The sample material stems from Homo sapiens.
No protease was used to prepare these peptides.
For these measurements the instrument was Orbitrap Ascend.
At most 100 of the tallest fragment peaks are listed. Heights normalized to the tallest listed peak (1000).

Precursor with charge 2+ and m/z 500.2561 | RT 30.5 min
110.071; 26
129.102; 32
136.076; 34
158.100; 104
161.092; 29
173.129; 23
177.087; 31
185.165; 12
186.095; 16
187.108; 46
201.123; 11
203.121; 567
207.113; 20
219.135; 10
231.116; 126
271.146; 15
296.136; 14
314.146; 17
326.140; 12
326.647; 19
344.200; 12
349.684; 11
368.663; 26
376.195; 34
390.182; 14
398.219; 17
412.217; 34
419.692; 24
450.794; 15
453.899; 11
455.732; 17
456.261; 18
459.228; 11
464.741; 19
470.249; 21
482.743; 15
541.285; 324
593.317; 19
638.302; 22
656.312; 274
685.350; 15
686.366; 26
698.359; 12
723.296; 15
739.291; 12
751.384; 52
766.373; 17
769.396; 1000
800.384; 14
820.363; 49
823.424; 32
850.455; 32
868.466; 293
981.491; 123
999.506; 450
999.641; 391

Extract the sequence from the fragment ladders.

The neutral mass calculated from the precursor m/z 500.2561 and charge 2+ is 998.498 Da.

y ions read from the C-terminal end; the starting point is water plus a proton (19.018):
y2 177.087: +158.069 = a gap consistent with A + S, or G + T
y3 314.146: +137.059 = H
y4 470.249: +156.103 = R
y5 541.285: +71.036 = A
y6 656.312: +115.027 = D
y7 769.396: +113.084 = L/I
y8 868.466: +99.070 = V
What is left from the last y ion to MH+: 131.04 = M

Reading from the N-terminal end, the b series starts at a proton (1.007):
b2 231.116: +230.109 = a gap consistent with E + T, or M + V
b3 344.200: +113.084 = L/I
b4 459.228: +115.028 = D
b6 686.366: +227.138 = a gap consistent with A + R, or L/I + N, or Q + V
b7 823.424: +137.058 = H
Delta (MH+ - H2O - last b): 158.07 = a gap consistent with A + S, or G + T

Combined: MVLDARH[gap 158.069]. These steps give only the mass of each gap. L is written for L/I.

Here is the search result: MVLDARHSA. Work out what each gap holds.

158.069 = SA (calculated 158.069)
Total: 998.497 Da calculated, 998.498 Da from the precursor.

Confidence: very strong, 99%
Explained peaks: 769.396 y7+, 203.121 a2+, 999.506 precursor+, 541.285 y5+, 868.466 y8+, 656.312 y6+, 231.116 b2+, 751.384 y7-H2O+, 412.217 b7++, 376.195 y7-H2O++, 850.455 y8-H2O+, 823.424 b7+, 177.087 y2+, 686.366 b6+, 110.071 imm H, 638.302 y6-H2O+, 470.249 y4+, 314.146 y3+, 455.732 b8++, 271.146 y5++, 296.136 y3-H2O+, 344.200 b3+, 459.228 b4+